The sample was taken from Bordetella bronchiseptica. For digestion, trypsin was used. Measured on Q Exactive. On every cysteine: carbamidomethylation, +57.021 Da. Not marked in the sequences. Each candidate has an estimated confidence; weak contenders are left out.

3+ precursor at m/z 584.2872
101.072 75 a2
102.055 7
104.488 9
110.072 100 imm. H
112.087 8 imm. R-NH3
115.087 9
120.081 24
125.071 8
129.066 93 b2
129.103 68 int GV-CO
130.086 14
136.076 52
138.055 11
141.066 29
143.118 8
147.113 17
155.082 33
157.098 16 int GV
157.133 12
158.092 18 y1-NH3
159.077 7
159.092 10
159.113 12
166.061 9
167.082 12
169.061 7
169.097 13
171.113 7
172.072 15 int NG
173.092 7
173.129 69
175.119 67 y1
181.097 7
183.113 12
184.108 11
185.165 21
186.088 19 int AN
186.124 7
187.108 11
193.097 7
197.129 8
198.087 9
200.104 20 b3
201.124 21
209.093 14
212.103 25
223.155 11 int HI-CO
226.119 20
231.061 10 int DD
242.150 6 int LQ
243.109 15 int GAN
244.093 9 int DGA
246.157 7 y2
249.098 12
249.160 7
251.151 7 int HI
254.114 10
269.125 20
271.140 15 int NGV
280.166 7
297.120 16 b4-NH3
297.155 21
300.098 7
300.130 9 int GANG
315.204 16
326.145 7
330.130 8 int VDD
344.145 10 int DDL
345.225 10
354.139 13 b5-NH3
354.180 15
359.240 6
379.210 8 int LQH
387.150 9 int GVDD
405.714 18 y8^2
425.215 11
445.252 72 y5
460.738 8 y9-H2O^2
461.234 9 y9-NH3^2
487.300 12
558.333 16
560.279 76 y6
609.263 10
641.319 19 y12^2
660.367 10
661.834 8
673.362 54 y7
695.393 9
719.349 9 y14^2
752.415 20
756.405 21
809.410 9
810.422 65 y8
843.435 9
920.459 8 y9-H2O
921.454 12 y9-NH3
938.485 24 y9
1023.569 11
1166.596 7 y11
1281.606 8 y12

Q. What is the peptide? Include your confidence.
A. AGANGVDDLQHIDGAAAR, 0.99

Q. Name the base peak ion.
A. m/z 110.072 is imm. H: the immonium ion of histidine.